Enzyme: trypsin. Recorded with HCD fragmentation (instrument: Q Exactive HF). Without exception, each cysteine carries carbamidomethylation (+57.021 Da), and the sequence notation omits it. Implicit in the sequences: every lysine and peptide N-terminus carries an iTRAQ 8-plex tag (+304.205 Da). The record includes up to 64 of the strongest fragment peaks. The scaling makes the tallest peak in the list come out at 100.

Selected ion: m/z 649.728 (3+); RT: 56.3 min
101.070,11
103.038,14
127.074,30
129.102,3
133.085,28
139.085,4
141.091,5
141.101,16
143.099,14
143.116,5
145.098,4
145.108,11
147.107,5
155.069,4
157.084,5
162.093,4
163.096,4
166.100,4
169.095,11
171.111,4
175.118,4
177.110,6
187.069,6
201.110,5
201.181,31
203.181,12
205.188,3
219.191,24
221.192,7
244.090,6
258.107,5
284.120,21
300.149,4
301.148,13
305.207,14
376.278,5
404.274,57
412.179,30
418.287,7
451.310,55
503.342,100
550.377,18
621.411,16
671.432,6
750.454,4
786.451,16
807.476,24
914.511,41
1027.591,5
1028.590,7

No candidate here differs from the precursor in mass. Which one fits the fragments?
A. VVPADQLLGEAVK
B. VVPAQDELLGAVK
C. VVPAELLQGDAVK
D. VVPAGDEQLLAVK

A. Matched fragment ions of the b and y series: 11 for A, 7 for B, 6 for C and 6 for D.

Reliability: 99%
Assigned peaks:
451.310	y1 +K
550.377	y2 +V
621.411	y3 +A
750.454	y4 +E
807.476	y5 +G
404.274	b1 +V
503.342	b2 +V
671.432	b4 +PA
786.451	b5 +D
914.511	b6 +Q
1027.591	b7 +L
376.278	a1
141.101	int. PA-28
143.116	int. LG-28
169.095	int. PA
171.111	int. LG
187.069	int. AD
244.090	int. DQ
284.120	int. PAD
300.149	int. LGE
412.179	int. PADQ
101.070	imm Q
305.207	whole tag